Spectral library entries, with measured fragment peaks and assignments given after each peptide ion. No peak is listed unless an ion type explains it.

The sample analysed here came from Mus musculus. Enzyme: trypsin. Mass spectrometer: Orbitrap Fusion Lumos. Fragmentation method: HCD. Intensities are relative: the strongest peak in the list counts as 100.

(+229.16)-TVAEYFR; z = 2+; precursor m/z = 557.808
120.081  12.9 immonium F
136.076  17.5 immonium Y
158.092  9.8 y1-NH3+
175.119  44.9 y1+
201.087  3.2 internal-AE
230.170  39.6 tag ion
283.144  8.2 internal-YF-CO
300.155  4.3 internal-VAE
303.222  10.7 a1+
305.160  20.9 y2-NH3+
311.139  4.3 internal-YF
322.187  6.4 y2+
331.217  24.3 b1+
364.150  4.0 internal-AEY
402.291  6.8 a2+
412.275  3.5 b2-H2O+
430.286  22.9 b2+
468.224  9.7 y3-NH3+
473.328  4.9 a3+
485.250  27.7 y3+
501.323  32.3 b3+
548.801  4.0 p-H2O++
602.370  18.2 a4+
614.293  3.5 y4+
630.365  100.0 b4+
668.304  2.2 y5-NH3+
685.329  14.1 y5+
765.433  15.6 a5+
775.419  2.7 b5-H2O+
784.398  18.6 y6+
793.428  44.3 b5+
912.503  3.6 a6+
940.498  3.7 b6+
Confidence: 99%

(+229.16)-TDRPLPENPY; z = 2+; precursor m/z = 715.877
230.170  68.2 tag ion
279.134  100.0 y2+
331.217  10.5 b1+
341.145  37.6 internal-PEN
376.150  14.4 y3-NH3+
393.177  16.9 y3+
406.745  18.3 b5++
446.244  35.9 b2+
455.270  21.1 b6++
519.792  55.2 b7++
568.301  27.7 b8-NH3++
576.813  51.1 b8++
585.320  34.4 b3-NH3+
602.344  15.4 b3+
625.339  20.7 b9++
682.370  9.2 b4-NH3+
707.367  17.2 p-NH3++
784.487  19.8 a5+
795.455  60.5 b5-NH3+
812.480  11.4 b5+
985.507  26.7 y8+
1010.581  17.9 a7+
1021.551  14.9 b7-NH3+
1038.578  32.8 b7+
1124.623  29.0 a8+
1152.615  48.8 b8+
Confidence: 99%

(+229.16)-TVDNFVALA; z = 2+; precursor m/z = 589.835
120.081  21.6 immonium F
203.138  7.8 y2+
230.170  70.3 tag ion
545.312  27.5 b3+
631.361  5.7 a4+
659.356  92.1 b4+
778.428  39.8 a5+
806.424  100.0 b5+
905.491  29.1 b6+
976.530  17.2 b7+
Confidence: 98%

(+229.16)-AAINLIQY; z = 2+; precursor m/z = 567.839
136.076  3.6 immonium Y
182.081  8.2 y1+
230.170  29.7 tag ion
273.212  11.8 a1+
292.129  27.8 y2-H2O+
293.113  14.6 y2-NH3+
301.207  39.9 b1+
372.244  16.7 b2+
457.332  3.3 a3+
485.328  19.8 b3+
571.376  5.8 a4+
599.370  100.0 b4+
684.459  18.1 a5+
712.455  47.2 b5+
763.430  10.9 y6+
825.539  7.0 b6+
Confidence: 99%

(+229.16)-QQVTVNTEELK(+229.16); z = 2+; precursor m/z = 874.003
201.123  3.5 internal-VT
216.097  4.0 internal-NT
230.170  100.0 tag ion
330.233  27.3 a1+
358.228  62.2 b1+
376.275  47.8 y1+
458.292  21.6 a2+
486.287  82.8 b2+
489.359  32.9 y2+
557.360  17.1 a3+
585.355  40.6 b3+
618.402  14.4 y3+
658.407  4.4 a4+
668.393  16.9 b4-H2O+
686.402  48.2 b4+
747.444  9.9 y4+
757.473  6.8 a5+
767.461  7.2 b5-H2O+
785.470  19.5 b5+
848.490  15.7 y5+
865.491  8.9 p-NH3++
899.514  14.7 b6+
962.533  22.1 y6+
1061.603  14.4 y7+
1129.603  13.9 b8+
1162.651  22.2 y8+
1258.646  14.2 b9+
1261.718  11.3 y9+
1371.731  4.8 b10+
1389.767  7.8 y10+
Confidence: 99%